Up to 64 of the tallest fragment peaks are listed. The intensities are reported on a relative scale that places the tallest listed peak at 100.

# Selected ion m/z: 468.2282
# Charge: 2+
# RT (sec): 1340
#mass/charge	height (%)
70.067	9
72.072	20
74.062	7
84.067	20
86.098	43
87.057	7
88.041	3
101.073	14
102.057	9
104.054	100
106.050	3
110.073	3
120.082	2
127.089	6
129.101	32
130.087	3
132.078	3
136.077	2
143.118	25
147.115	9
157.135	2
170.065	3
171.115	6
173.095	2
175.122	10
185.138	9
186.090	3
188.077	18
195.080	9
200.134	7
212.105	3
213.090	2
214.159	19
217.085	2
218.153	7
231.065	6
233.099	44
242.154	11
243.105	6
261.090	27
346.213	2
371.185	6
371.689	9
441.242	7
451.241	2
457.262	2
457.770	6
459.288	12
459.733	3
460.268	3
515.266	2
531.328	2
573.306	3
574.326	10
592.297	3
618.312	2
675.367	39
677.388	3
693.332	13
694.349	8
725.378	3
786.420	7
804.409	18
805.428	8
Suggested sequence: METDLQAK (99%)
Modifications: none; Molecular formula: C38H66N10O15S; Mass error: -1.2 ppm; Share of listed intensity explained: 51%; Backbone bonds with an ion: 7 of 7; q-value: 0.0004; Protein match: Chaperone protein Skp (skp, P0AEU9); Location: 60-67; Observed mass: 934.442 Da
Matched peaks: 147.115 y1+, 218.153 y2+, 346.213 y3+, 459.288 y4+, 574.326 y5+, 675.367 y6+, 804.409 y7+, 261.090 b2+, 130.087 y1-NH3+, 233.099 a2+, 217.085 internal TD, 74.062 imm. T, 86.098 imm. L/I, 88.041 imm. D, 101.073 imm. Q, 102.057 imm. E, 104.054 imm. M

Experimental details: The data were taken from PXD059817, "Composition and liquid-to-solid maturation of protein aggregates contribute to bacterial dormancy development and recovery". The analysed material came from Escherichia coli. Recorded for this sample: material: cells; extract: insoluble protein aggregates (detergent-washed pellet). The protein sample was treated with trypsin for digestion. Analysis was carried out on Q Exactive HF.